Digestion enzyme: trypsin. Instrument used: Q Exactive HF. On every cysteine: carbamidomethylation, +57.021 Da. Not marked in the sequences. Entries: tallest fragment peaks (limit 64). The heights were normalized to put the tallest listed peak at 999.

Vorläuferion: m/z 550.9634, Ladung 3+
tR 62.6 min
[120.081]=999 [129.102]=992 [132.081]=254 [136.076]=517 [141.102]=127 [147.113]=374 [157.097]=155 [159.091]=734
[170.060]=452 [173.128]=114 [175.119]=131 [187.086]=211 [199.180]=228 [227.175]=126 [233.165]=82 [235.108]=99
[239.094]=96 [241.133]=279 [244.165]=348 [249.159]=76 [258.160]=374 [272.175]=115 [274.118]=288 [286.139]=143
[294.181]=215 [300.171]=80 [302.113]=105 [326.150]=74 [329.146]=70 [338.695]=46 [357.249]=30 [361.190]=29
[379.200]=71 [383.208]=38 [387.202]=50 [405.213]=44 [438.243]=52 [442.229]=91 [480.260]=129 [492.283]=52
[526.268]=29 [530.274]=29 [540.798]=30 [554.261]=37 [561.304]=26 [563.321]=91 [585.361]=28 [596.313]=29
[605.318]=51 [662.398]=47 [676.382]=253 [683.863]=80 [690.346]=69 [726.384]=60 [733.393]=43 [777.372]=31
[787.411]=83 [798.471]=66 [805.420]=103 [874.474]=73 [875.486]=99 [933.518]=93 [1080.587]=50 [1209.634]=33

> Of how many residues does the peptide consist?
Peptide length = 13 residues.

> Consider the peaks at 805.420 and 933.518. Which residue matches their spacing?
A gap of 128.098 fits lysine (K), residue mass 128.095.

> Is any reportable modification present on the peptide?
No.

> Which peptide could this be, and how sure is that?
{"WVGVEFKEPVWFK": "firm, 99%"}

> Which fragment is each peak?
120.081 -> imm(F), 129.102 -> y1-H2O, 159.091 -> imm(W), 147.113 -> y1, 258.160 -> a2, 676.382 -> y5, 294.181 -> y2, 286.139 -> internal GVE, 480.260 -> y3, 805.420 -> y6, 933.518 -> y7, 787.411 -> y6-H2O, 605.318 -> y9++, 1080.587 -> y8, 387.202 -> internal EFK-H2O, 338.695 -> y5++, 405.213 -> internal EFK, 383.208 -> internal PVW, 1209.634 -> y9, 540.798 -> y8++, 596.313 -> y9-H2O++, 530.274 -> internal PVWF